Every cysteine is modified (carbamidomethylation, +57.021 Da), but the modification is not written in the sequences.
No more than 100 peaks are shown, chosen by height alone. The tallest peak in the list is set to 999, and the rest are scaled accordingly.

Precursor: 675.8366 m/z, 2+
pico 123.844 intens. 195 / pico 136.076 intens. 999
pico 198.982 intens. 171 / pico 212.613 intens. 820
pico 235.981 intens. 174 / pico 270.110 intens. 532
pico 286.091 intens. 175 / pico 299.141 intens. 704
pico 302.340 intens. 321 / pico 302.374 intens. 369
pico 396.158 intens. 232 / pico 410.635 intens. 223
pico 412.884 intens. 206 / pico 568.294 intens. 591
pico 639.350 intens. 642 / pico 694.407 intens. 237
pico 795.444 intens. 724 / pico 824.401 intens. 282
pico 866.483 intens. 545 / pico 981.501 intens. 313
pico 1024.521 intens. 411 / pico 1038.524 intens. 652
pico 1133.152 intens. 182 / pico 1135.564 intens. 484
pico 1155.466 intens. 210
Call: GSAPGDAGVSYLTR
Conf.: 90%
Could also be: none close
Molecular formula: C57H91N17O21
Share of listed intensity explained: 53%
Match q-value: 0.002
Source protein: Mitochondrial import receptor subunit TOM40 (TOM40, P23644)
Location: 222-235
Order taken from the database: G1-A3, G8-V9, S10-R14
Peak assignments: Imm-Y = 136.08, internal-PGD = 270.11, y11^2 = 568.29, y5 = 639.35, y7 = 795.44, y8 = 866.48, y9 = 981.50, y10 = 1038.52, y11 = 1135.56

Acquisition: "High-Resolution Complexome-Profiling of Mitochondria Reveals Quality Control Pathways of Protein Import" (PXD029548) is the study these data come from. The sample material stems from Saccharomyces cerevisiae. Sample details: material: isolated mitochondria; extract: digitonin-solubilised protein complexes, blue native gel slice; fraction: gel slice 113. Digested with trypsin. Instrument used: Orbitrap Exploris 480.